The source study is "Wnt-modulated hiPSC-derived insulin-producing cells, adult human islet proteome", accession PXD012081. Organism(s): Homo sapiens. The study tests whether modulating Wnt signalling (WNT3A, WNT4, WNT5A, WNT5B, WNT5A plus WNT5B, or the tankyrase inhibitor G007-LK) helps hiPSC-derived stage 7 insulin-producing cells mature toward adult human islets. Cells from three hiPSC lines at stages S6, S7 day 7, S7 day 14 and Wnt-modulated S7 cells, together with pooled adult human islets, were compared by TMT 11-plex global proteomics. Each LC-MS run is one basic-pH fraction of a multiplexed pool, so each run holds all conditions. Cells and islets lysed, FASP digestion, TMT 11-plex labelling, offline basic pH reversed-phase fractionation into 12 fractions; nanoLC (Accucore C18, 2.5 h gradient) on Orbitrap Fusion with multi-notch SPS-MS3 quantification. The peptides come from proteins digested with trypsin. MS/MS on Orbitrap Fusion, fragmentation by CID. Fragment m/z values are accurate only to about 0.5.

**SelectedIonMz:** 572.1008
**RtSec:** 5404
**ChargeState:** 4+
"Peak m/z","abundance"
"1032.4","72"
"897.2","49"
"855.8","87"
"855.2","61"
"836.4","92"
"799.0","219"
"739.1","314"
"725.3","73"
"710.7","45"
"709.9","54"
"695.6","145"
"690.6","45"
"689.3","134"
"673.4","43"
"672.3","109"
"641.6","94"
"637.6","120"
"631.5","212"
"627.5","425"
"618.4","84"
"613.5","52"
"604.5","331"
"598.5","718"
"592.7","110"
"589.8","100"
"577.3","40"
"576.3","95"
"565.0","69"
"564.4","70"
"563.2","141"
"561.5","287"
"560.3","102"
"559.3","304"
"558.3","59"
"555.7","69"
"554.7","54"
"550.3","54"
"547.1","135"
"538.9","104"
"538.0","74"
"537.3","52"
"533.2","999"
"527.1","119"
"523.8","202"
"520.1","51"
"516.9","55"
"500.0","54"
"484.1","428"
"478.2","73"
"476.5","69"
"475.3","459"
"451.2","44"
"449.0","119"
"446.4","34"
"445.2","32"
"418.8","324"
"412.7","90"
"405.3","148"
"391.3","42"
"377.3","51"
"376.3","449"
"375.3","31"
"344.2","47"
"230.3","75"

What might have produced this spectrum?
#1 [+229.1629]-EAEIHSK[+229.1629]PVFITVK[+229.1629] | 99%

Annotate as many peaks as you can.
ion	m/z
b10(3+)	533.2
y2	475.3
y1	376.3
b9(3+)	484.1
b7(2+)	627.5
b12(3+)	604.5
b7(3+) or y5(2+)	418.8
y9(2+)	739.1
b3	559.3
b10(2+)	799.0
b5(2+)	405.3
y8(2+)	695.6
y4	689.3
b6(2+)	449.0
b4	672.3
y10(3+)	538.9
b3 isotope	560.3
y3	576.3
y5	836.4
b11(2+)	855.8
b7-H2O(2+)	618.4
b9(2+)	725.3
y3-H2O	558.3
y7(2+)	516.9
y1 isotope	377.3
b4 isotope	673.4
y3 isotope	577.3

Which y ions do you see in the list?
y1, y2, y3, y4, y5, y7, y8, y9 and y10.

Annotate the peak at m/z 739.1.
Assignment for m/z 739.1: y9(2+), i.e. the last 9 residues (SKPVFITVK), charge 2+.